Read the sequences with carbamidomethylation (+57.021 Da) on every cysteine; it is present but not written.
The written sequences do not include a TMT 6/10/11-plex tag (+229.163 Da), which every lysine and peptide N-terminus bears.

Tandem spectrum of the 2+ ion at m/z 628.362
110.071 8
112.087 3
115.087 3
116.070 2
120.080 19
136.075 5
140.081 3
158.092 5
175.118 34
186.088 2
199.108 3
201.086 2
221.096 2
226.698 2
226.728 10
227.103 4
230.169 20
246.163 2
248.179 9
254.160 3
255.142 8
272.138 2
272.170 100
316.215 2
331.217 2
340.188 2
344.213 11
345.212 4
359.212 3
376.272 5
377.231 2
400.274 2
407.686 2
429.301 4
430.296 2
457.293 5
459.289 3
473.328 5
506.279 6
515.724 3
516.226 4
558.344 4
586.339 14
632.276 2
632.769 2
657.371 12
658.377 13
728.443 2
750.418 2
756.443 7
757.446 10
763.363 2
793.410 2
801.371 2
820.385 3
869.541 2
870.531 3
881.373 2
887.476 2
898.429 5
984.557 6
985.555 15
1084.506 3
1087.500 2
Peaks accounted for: 175.118 [y1], 272.170 [y2], 344.213 [b1], 457.293 [b2], 586.339 [b3], 657.371 [b4], 756.443 [b5], 984.557 [b7], 158.092 [y1-NH3], 254.160 [y2-H2O], 255.142 [y2-NH3], 316.215 [a1], 429.301 [a2], 558.344 [a3], 728.443 [a5], 201.086 [internal-EA], 112.087 [immonium R-NH3], 230.169 [intact tag], 345.212 [b1 M+1], 430.296 [a2 M+1]
Putative peptide: NLEAVIDPR
Estimated confidence: almost certain, 99%
Next best: nothing close
Mods: only the fixed ones
Formula: C52[13C]4H95N14[15N]O17
Theoretical neutral mass: 1254.7135 Da
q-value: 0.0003
Source protein: Protein EDS1L (EDS1, Q9XF23)
Residues: 92-100
Precursor neutral mass: 1254.709 Da

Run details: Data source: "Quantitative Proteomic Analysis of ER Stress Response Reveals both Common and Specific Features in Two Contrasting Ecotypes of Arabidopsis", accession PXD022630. Sample from Arabidopsis thaliana. Conditions of this sample: material: whole seedlings. Enzymatic digestion was performed using trypsin. Fragmentation: HCD; instrument: Q Exactive.